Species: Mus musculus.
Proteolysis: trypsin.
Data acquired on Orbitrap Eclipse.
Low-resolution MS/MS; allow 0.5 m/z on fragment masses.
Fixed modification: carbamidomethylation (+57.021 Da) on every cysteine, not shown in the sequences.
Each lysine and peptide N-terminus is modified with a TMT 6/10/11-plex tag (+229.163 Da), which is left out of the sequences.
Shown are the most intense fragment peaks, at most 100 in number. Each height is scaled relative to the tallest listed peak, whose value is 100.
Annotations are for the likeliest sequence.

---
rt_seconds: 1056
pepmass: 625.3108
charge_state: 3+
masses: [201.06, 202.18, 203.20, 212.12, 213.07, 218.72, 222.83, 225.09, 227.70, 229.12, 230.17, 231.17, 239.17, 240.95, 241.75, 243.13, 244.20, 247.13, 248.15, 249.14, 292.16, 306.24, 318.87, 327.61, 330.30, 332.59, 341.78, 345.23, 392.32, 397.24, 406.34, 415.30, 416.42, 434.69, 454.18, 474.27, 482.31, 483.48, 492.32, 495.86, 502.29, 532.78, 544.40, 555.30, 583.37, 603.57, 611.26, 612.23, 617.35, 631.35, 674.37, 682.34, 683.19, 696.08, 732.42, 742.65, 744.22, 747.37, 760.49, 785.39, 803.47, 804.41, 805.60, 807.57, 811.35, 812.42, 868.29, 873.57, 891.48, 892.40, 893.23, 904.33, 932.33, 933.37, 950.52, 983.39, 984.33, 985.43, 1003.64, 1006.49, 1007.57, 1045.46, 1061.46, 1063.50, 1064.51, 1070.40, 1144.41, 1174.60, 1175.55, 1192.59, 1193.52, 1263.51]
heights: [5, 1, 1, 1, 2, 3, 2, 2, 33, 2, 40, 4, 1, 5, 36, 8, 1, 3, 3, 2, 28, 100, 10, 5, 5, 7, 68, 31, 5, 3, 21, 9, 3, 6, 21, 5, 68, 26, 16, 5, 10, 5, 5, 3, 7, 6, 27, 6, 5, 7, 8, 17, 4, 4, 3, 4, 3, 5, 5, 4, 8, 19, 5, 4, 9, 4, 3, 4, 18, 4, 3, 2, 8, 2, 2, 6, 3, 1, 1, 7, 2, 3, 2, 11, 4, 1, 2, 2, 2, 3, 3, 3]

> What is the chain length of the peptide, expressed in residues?
The peptide is 13 residues long.

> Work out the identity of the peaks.
b(2)^2+	241.75
y(2)-H2O	243.13
b(3)^2+	306.24
b(4)^2+	341.78
b(1)	345.23
b(5)^2+	406.34
b(6)^2+	434.69
a(2)	454.18
b(2)	482.31
b(2) 13C	483.48
b(7)^2+	492.32
a(3)	583.37
b(3)	611.26
b(3) 13C	612.23
b(4)	682.34
b(4) 13C	683.19
y(4)	747.37
y(5)	804.41
y(5) 13C	805.60
b(11)^2+	807.57
b(5)	811.35
b(5) 13C	812.42
b(6)	868.29
y(6)	891.48
y(6) 13C	892.40
b(7)	983.39
b(7) 13C	984.33
y(7)	1006.49
y(7) 13C	1007.57
y(8)	1063.50
y(8) 13C	1064.51
b(8)	1070.40
y(9)-NH3	1175.55
y(9)	1192.59
y(9) 13C	1193.52
y(10)	1263.51

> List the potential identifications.
DHEAEGDSGKEEL (high, 99%)

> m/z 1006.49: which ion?
The ion observed at m/z 1006.49 is y(7). It represents the last 7 residues (DSGKEEL), charge 1+.

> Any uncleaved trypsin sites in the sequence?
Missed after K10; count 1.

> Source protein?
Endoplasmic reticulum resident protein 27 (Erp27, Q9D8U3), residues 260 to 272.